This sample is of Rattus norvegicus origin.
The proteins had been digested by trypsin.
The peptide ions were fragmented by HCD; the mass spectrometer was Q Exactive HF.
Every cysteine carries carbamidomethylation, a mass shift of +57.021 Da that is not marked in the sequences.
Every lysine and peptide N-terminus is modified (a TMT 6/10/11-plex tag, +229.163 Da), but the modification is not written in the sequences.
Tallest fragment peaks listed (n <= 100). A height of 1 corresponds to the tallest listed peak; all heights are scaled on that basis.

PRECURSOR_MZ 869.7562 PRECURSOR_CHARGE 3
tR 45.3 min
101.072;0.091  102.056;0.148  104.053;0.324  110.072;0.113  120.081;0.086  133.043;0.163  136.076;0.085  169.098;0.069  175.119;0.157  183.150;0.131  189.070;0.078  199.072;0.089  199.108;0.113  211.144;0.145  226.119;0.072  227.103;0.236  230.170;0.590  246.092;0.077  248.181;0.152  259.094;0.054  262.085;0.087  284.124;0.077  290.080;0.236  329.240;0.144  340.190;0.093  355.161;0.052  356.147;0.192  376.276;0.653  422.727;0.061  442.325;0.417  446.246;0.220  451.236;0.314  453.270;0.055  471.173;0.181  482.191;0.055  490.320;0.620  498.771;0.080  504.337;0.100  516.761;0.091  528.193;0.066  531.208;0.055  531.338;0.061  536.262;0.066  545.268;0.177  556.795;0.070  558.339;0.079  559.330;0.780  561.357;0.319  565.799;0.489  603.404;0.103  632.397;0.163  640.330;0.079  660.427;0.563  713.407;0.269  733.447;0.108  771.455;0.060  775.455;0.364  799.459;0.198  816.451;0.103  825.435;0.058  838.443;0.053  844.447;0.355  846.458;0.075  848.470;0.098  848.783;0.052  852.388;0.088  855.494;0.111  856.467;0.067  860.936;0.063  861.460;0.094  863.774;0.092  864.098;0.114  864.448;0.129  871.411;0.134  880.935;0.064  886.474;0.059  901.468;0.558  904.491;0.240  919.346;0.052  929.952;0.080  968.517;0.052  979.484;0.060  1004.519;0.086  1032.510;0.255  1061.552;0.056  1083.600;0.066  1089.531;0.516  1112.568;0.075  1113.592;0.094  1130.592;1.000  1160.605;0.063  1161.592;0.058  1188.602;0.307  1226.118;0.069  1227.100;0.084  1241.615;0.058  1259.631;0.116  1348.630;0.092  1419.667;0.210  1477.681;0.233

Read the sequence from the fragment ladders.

Charge 3+ and m/z 869.7562 put the neutral mass of the precursor at 2606.247 Da.

y-ion ladder, read starting at the C-terminus, from H2O plus a proton (19.018):
y1 376.276: +357.258 = K(+229.16)
y2 490.320: +114.044 = N
y3 603.404: +113.084 = L/I
y4 660.427: +57.023 = G
y5 775.455: +115.028 = D
y6 904.491: +129.036 = E
y8 1130.592: +226.101 = a gap (could be E + P, in either order)
y9 1259.631: +129.039 = E
y10 1419.667: +160.036 = C(+57.02)
From the final y ion to the whole peptide (MH+): 1187.59 = a gap (residues unknown)

The b series goes from the N-terminus, and its starting value is a proton (1.007):
b2 446.246: +445.239 = a gap (could be D + T, or E + S, after taking off the terminal +229.16, in either order)
b3 559.330: +113.084 = L/I
b5 713.407: +154.077 = a gap (could be G + P, in either order)
b6 844.447: +131.040 = M
b7 901.468: +57.021 = G
b8 1032.510: +131.042 = M
b9 1089.531: +57.021 = G
b10 1188.602: +99.071 = V
b11 1348.630: +160.028 = C(+57.02)
b12 1477.681: +129.051 = E

Reading, N- to C-terminus: (445.239 Da)L(154.077 Da)MGMGVCE(226.101 Da)EDGLNK (unresolved stretches are given as masses). Read L as L or I.

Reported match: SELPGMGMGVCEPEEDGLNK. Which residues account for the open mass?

- [TMT6plex]-SE: calculated 445.238, observed 445.239
- PG: calculated 154.074, observed 154.077
- PE: calculated 226.095, observed 226.101
Whole peptide: calculated 2606.243 Da, measured 2606.247.

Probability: 99%
Identified fragments: 376.276 = y1, 490.320 = y2, 603.404 = y3, 660.427 = y4, 775.455 = y5, 904.491 = y6, 1130.592 = y8, 565.799 = y8++, 1259.631 = y9, 1419.667 = y10, 446.246 = b2, 559.330 = b3, 713.407 = b5, 844.447 = b6, 901.468 = b7, 1032.510 = b8, 1089.531 = b9, 1188.602 = b10, 1348.630 = b11, 1477.681 = b12, 556.795 = y8-H2O++, 1241.615 = y9-H2O, 531.338 = a3, 816.451 = a6, 1004.519 = a8, 1160.605 = a10, 183.150 = int(LP-CO), 189.070 = int(GM), 199.108 = int(EP-CO), 211.144 = int(LP), 227.103 = int(EP), 246.092 = int(GMG), 259.094 = int(EE), 262.085 = int(CE-CO), 290.080 = int(CE), 340.190 = int(ELP), 356.147 = int(EPE), 471.173 = int(PEED), 528.193 = int(PEEDG), 531.208 = int(PGMGMG), 102.056 = immonium E, 104.053 = immonium M, 133.043 = immonium C(cam), 230.170 = intact tag